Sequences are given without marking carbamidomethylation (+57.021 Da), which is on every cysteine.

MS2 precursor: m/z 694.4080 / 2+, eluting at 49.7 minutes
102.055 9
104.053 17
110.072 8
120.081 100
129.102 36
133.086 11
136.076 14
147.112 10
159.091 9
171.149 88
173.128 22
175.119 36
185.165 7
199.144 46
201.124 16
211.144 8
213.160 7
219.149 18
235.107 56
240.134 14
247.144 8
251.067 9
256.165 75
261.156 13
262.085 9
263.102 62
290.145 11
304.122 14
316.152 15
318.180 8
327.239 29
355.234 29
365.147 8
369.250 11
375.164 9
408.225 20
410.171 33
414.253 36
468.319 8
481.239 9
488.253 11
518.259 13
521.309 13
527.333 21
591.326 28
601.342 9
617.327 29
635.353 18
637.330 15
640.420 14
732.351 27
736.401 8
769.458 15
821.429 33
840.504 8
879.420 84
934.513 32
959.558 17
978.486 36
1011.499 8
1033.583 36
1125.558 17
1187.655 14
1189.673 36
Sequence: VVGVVLWNIFNK
Confidence: near certain
Modifications: none | Chemical formula: C68H106N16O15 | Monoisotopic mass: 1386.8024 Da | Mass error: -0.7 ppm | Matched intensity: 43% | Stretches of unproven order: none
Ion assignments: {"120.081": "F immonium", "129.102": "y1-H2O", "147.112": "y1", "159.091": "W immonium", "171.149": "a2", "199.144": "b2", "256.165": "b3", "261.156": "y2", "327.239": "a4", "355.234": "b4", "369.250": "int(GVVL)", "408.225": "y3", "521.309": "y4", "635.353": "y5", "821.429": "y6", "934.513": "y7", "1033.583": "y8", "1189.673": "y10"}

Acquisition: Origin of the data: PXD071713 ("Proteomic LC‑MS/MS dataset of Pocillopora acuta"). Derived from Pocillopora acuta. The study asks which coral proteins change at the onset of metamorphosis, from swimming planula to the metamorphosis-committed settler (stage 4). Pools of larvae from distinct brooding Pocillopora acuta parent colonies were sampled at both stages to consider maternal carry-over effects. The sample: material: whole larvae (pool of 10); time: stage 4 settler. The peptides come from proteins digested with trypsin. Spectra were recorded on Q Exactive HF using HCD fragmentation.